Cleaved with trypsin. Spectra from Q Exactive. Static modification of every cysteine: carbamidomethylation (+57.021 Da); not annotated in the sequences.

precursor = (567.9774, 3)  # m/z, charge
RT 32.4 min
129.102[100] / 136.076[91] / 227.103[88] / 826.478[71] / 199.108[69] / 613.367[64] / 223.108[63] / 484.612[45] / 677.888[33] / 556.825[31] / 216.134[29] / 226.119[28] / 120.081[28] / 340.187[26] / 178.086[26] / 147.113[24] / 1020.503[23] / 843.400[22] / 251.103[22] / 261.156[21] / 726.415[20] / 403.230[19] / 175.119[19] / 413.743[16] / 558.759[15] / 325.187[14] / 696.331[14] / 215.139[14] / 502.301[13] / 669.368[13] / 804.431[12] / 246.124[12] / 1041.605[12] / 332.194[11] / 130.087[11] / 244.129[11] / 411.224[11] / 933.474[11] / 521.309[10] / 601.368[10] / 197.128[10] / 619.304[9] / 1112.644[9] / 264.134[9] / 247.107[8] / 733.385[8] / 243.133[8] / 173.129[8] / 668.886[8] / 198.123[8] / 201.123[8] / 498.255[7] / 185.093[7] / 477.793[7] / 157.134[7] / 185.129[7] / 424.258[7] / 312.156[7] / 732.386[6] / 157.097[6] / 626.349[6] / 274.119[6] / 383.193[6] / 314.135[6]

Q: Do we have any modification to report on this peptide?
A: None to report.

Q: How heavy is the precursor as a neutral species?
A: 1700.910 Da, from (m/z − 1.00728) × 3.

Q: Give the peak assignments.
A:
y1	147.113
y2	261.156
y3	332.194
y4	403.230
y5	502.301
y6	601.368
y8	826.478
y8²⁺	413.743
y9²⁺	477.793
y10	1041.605
y10²⁺	521.309
y11	1112.644
y11²⁺	556.825
y12²⁺	613.367
y13²⁺	677.888
y14²⁺	726.415
y14³⁺	484.612
b2	251.103
y1-H2O	129.102
y1-NH3	130.087
y2-NH3	244.129
y13-H2O²⁺	668.886
a2	223.108
int. SP-CO	157.097
int. LA-CO	157.134
int. SP	185.093
int. LA	185.129
int. PQ-CO	198.123
int. PE-CO	199.108
int. EL-CO	215.139
int. SK	216.134
int. PQ	226.119
int. PE	227.103
int. EL	243.133
int. SPE	314.135
int. PQV	325.187
int. PEL	340.187
int. PELA	411.224
int. PQVV	424.258
int. PELAS	498.255
int. PELASK	626.349
Y immonium	136.076

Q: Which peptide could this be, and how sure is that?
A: YSPELASKPQVVAANK, 99%